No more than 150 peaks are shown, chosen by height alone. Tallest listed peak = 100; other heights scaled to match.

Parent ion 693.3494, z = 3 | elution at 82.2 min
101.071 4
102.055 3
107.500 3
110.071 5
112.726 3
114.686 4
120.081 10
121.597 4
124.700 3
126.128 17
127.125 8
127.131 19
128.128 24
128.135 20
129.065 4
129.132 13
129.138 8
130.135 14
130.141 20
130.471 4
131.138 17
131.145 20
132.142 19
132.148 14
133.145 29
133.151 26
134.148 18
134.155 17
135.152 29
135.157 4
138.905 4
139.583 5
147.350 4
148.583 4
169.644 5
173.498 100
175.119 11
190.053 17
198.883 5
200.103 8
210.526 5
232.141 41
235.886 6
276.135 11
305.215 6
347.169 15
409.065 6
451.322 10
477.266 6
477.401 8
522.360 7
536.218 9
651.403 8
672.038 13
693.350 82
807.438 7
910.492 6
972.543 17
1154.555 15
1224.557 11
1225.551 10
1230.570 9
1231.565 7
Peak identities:
  451.322 y_1
  522.360 y_2
  651.403 y_3
  972.543 y_6
  807.438 y_14²⁺
  190.053 b_1
  536.218 b_4
  693.350 prec³⁺
  200.103 int(AAG)
  101.071 imm(Q)
  102.055 imm(E)
  110.071 imm(H)
  120.081 imm(F)
  305.215 cleaved tag
  126.128 reporter ion
  127.125 reporter ion
  127.131 reporter ion
  128.128 reporter ion
  128.135 reporter ion
  129.132 reporter ion
  129.138 reporter ion
  130.135 reporter ion
  130.141 reporter ion
  131.138 reporter ion
  131.145 reporter ion
  132.142 reporter ion
  132.148 reporter ion
  133.145 reporter ion
  133.151 reporter ion
  134.148 reporter ion
  134.155 reporter ion
  135.152 reporter ion
  135.157 reporter ion
Proposed sequence: [Acetyl]-M[Oxidation]FQAAGAAQATPSHEAK[TMTpro] (confidence 0.90)
Modified residues: acetylation on the N-terminus, oxidation on M1 and a TMTpro tag on K17; Chemical formula: C83[13C]7H141N23[15N]2O29S; Calculated mass: 2077.0223 Da; Precursor error: +1.9 ppm; Intensity explained: 61%; Backbone bonds with an ion: 7 of 16; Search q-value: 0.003; Measured neutral mass: 2077.026 Da; Residues whose order the peaks leave open: F2-Q3, A5-T11, P12-H14

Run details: The biological material was derived from Mus musculus. Digestion protease: trypsin. The fragmentation method was HCD, and the measurements were made on Orbitrap Fusion.